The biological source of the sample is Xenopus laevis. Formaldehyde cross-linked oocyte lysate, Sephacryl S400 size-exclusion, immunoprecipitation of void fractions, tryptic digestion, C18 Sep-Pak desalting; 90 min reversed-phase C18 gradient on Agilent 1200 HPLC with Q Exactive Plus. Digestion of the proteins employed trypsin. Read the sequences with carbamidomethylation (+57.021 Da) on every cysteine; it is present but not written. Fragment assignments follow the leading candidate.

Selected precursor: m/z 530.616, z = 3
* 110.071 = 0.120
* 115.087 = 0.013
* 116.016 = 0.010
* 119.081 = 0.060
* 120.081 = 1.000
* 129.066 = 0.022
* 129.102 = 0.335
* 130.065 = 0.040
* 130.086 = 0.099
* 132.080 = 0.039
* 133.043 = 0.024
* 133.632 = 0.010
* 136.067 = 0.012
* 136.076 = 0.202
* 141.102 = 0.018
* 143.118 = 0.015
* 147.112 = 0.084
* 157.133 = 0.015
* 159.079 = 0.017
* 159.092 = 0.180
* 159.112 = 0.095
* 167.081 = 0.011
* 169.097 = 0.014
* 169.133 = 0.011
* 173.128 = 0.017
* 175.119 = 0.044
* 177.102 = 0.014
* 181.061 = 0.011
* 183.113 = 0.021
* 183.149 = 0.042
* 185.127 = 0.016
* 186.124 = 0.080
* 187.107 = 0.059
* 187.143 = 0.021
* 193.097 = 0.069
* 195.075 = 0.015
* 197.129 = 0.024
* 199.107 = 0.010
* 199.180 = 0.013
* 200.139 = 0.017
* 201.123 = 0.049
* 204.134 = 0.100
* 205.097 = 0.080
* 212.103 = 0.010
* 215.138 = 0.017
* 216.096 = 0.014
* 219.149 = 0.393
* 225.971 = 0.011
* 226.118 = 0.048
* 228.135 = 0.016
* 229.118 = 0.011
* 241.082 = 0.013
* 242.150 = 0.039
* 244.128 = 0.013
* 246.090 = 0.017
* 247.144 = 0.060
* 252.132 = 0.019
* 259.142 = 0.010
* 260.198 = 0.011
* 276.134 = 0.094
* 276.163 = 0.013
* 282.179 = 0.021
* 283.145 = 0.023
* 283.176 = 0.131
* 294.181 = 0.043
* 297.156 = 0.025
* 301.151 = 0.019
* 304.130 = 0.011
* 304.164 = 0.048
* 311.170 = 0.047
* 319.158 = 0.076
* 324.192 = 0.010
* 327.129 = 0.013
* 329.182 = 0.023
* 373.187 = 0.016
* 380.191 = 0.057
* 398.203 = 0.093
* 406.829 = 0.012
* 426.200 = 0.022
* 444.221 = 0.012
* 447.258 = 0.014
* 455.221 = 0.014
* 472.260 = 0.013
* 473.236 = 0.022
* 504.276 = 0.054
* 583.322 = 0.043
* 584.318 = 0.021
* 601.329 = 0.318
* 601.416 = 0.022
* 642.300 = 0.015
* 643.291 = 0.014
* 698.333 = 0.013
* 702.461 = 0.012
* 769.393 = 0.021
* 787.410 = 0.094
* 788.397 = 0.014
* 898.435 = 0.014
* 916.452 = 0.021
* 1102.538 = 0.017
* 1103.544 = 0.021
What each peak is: 147.112 = y1, 204.134 = y2, 319.158 = y3, 447.258 = y4, 504.276 = y5, 601.329 = y6, 787.410 = y7, 916.452 = y8, 1102.538 = y10, 247.144 = b2, 304.164 = b3, 129.102 = y1-H2O, 130.086 = y1-NH3, 186.124 = y2-H2O, 187.107 = y2-NH3, 301.151 = y3-H2O, 244.128 = y5-NH3++, 583.322 = y6-H2O, 769.393 = y7-H2O, 898.435 = y8-H2O, 219.149 = a2, 129.066 = internal GA, 157.133 = internal AL-CO, 173.128 = internal LS-CO, 177.102 = internal FG-CO, 183.113 = internal LS-H2O, 185.127 = internal AL, 201.123 = internal LS, 205.097 = internal FG, 229.118 = internal VE, 242.150 = internal GAL, 276.134 = internal FGA, 283.176 = internal PGK, 329.182 = internal GALS, 398.203 = internal PGKD, 455.221 = internal PGKDG, 120.081 = imm F, 159.092 = imm W, 1103.544 = y10 isotope
Proposed sequence: VFGALSVEWPGKDGK
Posterior probability: 99%
Also possible: none close
Molecular formula: C74H112N18O21
Theoretical neutral mass: 1588.8249 Da
Cleavages seen: 11 of 14
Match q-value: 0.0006
Order not fixed by the main ion series: V1-F2, A4-L5, S6-V7